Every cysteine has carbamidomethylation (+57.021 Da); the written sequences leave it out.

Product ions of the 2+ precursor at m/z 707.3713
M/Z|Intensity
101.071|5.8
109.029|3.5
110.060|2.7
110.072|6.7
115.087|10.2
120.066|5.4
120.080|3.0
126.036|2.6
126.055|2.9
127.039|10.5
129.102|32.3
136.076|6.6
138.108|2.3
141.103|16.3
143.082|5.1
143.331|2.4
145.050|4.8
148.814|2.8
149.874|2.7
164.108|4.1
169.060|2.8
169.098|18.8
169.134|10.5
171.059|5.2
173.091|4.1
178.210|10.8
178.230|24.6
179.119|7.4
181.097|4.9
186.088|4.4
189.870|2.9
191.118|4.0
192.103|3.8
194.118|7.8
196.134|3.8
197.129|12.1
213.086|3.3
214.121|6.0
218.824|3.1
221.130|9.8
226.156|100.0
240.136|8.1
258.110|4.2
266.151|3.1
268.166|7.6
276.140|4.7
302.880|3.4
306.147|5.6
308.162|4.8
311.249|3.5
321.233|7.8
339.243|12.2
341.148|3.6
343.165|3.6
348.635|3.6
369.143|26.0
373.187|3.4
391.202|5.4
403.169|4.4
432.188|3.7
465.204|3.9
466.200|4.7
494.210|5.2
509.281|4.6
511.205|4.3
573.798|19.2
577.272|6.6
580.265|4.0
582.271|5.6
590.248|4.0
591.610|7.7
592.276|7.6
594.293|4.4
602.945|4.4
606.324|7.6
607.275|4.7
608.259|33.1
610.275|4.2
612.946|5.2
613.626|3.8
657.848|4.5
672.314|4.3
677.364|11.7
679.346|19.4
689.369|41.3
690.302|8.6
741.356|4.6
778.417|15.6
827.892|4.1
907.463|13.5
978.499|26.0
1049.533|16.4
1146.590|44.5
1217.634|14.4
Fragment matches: y1 +T (120.066), y6 (606.324), y7 +A (677.364), y8 +T (778.417), y9 +E (907.463), y10 +A (978.499), y11 +A (1049.533), y12 +P (1146.590), y12++ (573.798), y13 +A (1217.634), y14++ +P (657.848), b2 +VP (197.129), b3 +A (268.166), b2-H2O (179.119), a2 (169.134), int APA (240.136), int PAP (266.151)
Assignment: VPAPAAETAASTART
Conf.: 0.99
Molecular formula: C59H100N18O22
Precursor error: +1.5 ppm
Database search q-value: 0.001
Protein match: Predicted protein (F2E598)
Protein positions: 4-18
Species: Hordeum vulgare
Observed mass: 1412.728 Da
Order taken from the database: A10-R14

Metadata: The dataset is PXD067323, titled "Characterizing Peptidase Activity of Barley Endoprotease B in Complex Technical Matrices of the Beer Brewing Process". The study covers Hordeum vulgare subsp. vulgare and Komagataella phaffii. The analysis was done without digesting the sample with a protease. The measurements used Orbitrap Fusion Lumos as the mass spectrometer and HCD for fragmentation.